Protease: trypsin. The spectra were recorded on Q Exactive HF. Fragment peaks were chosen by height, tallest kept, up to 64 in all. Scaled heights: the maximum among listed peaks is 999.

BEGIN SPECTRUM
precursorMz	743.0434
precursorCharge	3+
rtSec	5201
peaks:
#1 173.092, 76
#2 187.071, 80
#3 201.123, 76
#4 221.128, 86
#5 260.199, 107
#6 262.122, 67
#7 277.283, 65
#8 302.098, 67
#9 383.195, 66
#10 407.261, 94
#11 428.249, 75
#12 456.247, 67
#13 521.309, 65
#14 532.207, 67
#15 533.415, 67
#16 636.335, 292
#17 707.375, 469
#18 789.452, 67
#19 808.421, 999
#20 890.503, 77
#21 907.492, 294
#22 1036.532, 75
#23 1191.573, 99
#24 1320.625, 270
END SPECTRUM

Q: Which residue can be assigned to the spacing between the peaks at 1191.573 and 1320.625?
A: Delta = 129.052; match: glutamate (E) (residue mass 129.043).

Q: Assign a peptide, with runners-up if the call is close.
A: IKEGLTFTDGEEVTADNFIK
Match confidence: 99%
Not ruled out: nothing close

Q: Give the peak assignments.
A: 173.092 is int(TA); 187.071 is int(EG); 201.123 is int(VT); 260.199 is y2; 302.098 is int(DGE); 407.261 is y3; 428.249 is b4; 521.309 is y4; 636.335 is y5; 707.375 is y6; 789.452 is b7; 808.421 is y7; 890.503 is b8; 907.492 is y8; 1036.532 is y9; 1191.573 is b11; 1320.625 is b12

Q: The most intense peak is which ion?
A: The peak at m/z 808.421 is the ion y7, which here means the last 7 residues (TADNFIK), charge 1+.

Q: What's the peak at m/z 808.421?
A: Assignment for m/z 808.421: y7, i.e. the last 7 residues (TADNFIK), charge 1+.